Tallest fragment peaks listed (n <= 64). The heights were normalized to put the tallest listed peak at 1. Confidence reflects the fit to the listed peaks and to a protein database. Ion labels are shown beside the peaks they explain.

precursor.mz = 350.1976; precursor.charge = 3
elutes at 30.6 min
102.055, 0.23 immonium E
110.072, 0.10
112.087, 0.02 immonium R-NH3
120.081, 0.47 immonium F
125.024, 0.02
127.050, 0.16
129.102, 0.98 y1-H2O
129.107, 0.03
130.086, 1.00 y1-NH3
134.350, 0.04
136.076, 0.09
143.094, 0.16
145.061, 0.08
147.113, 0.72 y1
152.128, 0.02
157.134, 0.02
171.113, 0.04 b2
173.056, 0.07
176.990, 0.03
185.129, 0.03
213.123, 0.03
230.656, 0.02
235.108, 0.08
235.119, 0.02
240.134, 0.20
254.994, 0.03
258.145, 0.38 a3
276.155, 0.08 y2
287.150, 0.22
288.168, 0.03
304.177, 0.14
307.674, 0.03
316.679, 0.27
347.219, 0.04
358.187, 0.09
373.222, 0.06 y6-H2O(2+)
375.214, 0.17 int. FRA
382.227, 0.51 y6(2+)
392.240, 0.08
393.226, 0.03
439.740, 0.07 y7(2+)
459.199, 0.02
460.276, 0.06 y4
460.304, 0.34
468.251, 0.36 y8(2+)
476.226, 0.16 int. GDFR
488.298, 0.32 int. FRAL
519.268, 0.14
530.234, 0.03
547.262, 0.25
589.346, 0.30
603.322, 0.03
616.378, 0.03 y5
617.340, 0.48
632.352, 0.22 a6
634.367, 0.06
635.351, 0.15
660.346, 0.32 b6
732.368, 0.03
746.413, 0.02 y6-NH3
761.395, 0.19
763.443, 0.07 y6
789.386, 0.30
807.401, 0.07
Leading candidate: IGDFRALEK, probability 99%
Elemental formula: C47H77N13O14
Error: -0.3 ppm
Intensity explained: 58%
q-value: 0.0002
Protein match: Apoptosis-inducing factor 1, mitochondrial (Aifm1, Q9Z0X1)
Location: 286-294
Organism: Mus musculus
Neutral mass: 1047.571 Da

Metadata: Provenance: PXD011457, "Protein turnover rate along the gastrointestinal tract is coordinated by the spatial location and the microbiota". Source species: Mus musculus. Recorded for this sample: fraction: SAX fraction pH 3. The protease here was trypsin. Fragmentation was carried out by HCD.